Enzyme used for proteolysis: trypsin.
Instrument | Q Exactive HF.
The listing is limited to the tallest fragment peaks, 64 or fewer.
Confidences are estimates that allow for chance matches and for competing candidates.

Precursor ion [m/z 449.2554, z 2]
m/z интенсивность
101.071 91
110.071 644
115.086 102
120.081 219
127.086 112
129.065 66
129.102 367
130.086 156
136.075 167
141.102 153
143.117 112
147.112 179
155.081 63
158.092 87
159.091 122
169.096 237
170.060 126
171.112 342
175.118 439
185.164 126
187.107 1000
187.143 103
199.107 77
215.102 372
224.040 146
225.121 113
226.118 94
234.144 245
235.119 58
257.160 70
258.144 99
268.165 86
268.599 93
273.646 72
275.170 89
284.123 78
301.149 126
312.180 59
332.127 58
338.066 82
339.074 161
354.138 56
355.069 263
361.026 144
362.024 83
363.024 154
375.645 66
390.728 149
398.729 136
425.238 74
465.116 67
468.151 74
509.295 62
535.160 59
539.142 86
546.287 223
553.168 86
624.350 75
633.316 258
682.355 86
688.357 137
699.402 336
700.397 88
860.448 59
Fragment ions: immonium Q 101.07, y1-H2O 129.10, y1-NH3 130.09, y1 147.11, a2 171.11, b2 199.11, y2-H2O 257.16, y2-NH3 258.14, a3 268.17, y2 275.17, y7++ 398.73, y6 699.40
Top candidate: TPPVDLQK, strong, 90%
Chemical formula: C40H68N10O13
Share of listed intensity explained: 20%
Cleavages seen: 4 of 7
Order not fixed by the main ion series: P3-L6